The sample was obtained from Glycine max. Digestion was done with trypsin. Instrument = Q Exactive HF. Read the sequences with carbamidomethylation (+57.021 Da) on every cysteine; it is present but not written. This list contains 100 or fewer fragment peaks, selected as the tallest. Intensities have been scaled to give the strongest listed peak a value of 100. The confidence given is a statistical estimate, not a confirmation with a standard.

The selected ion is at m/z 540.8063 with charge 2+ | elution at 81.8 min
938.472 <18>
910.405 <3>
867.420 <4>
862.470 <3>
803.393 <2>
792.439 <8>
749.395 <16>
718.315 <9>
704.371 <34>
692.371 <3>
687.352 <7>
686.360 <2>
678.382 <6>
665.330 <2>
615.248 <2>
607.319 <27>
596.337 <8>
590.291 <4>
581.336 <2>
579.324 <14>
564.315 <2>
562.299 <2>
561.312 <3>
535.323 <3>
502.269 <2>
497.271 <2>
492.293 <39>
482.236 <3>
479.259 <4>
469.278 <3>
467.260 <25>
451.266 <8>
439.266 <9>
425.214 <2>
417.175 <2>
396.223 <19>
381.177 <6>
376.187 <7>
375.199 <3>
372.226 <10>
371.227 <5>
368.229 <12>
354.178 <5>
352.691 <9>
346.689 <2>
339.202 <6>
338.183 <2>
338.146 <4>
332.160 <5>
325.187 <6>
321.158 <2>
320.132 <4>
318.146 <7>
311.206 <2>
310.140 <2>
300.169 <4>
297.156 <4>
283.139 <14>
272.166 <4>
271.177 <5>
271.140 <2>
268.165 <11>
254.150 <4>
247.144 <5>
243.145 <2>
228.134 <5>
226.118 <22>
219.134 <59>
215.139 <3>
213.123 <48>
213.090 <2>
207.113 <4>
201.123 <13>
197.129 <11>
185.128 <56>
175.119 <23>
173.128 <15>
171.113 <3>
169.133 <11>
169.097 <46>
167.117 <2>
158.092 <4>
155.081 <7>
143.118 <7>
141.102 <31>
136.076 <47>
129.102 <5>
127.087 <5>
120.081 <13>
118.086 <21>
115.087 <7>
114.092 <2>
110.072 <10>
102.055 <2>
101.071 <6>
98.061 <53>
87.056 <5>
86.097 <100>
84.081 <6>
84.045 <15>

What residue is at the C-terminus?
V (valine).

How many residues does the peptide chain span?
It has 12 residues.

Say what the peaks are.
118.09 (y(1) +V); 219.13 (y(2) +T); 169.10 (b(2) +AP); 268.17 (b(3) +V); 339.20 (b(4) +A); 396.22 (b(5) +G); 467.26 (b(6) +A); 564.32 (b(7) +P); 692.37 (b(8) +Q); 749.40 (b(9) +G); 862.47 (b(10) +L); 201.12 (y(2)-H2O); 371.23 (y(4)-H2O); 596.34 (y(6)-H2O); 141.10 (a(2)); 311.21 (a(4)); 368.23 (a(5)); 439.27 (a(6)); 226.12 (int. GAP); 228.13 (int. VAG); 283.14 (int. PQG); 297.16 (int. APQ); 325.19 (int. PVAG); 354.18 (int. GAPQ); 497.27 (int. PQGLT); 84.05 (immonium Q-NH3); 86.10 (immonium L/I); 101.07 (immonium Q)

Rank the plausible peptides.
APVAGAPQGLTV
Confidence in the match: very high, 99%
Could also be: none